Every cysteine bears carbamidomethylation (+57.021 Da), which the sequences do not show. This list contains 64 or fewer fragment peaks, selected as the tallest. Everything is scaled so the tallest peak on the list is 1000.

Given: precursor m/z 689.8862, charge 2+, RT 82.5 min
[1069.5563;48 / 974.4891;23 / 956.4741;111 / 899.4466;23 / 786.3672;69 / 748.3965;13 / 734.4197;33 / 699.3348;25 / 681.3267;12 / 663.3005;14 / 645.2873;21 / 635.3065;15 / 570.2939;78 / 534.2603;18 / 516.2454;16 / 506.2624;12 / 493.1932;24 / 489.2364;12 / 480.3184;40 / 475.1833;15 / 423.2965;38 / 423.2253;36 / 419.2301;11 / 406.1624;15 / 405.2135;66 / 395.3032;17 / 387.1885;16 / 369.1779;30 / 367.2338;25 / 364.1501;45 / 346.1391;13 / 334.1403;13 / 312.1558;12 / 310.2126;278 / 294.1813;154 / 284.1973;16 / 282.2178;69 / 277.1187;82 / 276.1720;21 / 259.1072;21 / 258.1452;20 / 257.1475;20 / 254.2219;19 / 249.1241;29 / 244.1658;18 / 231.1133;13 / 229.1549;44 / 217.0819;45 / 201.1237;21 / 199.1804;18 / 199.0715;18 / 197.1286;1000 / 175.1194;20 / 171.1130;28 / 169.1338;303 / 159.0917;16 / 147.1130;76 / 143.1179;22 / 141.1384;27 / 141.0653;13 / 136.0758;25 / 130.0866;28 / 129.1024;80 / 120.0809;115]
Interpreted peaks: 147.11 y1, 294.18 y2, 423.23 y3, 570.29 y4, 699.33 y5, 786.37 y6, 899.45 y7, 956.47 y8, 1069.56 y9, 197.13 b2, 310.21 b3, 423.30 b4, 480.32 b5, 129.10 y1-H2O, 130.09 y1-NH3, 276.17 y2-H2O, 405.21 y3-H2O, 681.33 y5-H2O, 169.13 a2, 282.22 a3, 395.30 a4, 143.12 GL-CO internal, 171.11 GL internal, 199.07 SE-H2O internal, 201.12 LS internal, 217.08 SE internal, 249.12 EF-CO internal, 258.15 GLS internal, 259.11 EF-H2O internal, 277.12 EF internal, 284.20 GLL internal, 346.14 SEF-H2O internal, 364.15 SEF internal, 387.19 GLSE internal, 406.16 EFE internal, 493.19 SEFE internal, 120.08 Imm-F
Interpretation: (+26.02)-LGLLGLSEFEFK
Estimated probability: 0.90
Modifications: an acetaldehyde adduct on the N-terminus
Precursor mass error: +2.5 ppm
Matched intensity: 86%
Backbone bonds with an ion: 10 of 11
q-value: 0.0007
Protein match: Helicase HerA-like C-terminal domain-containing protein (TDE_1312, Q73N44)
Position in protein: 79-90
Residues the ladder does not order: L1-G2

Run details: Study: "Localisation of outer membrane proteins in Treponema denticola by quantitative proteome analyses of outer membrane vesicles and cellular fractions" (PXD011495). Species sampled: Treponema denticola ATCC 35405. Sample details: strain: ATCC 35405. Proteins were digested with trypsin. Acquired on Q Exactive with HCD.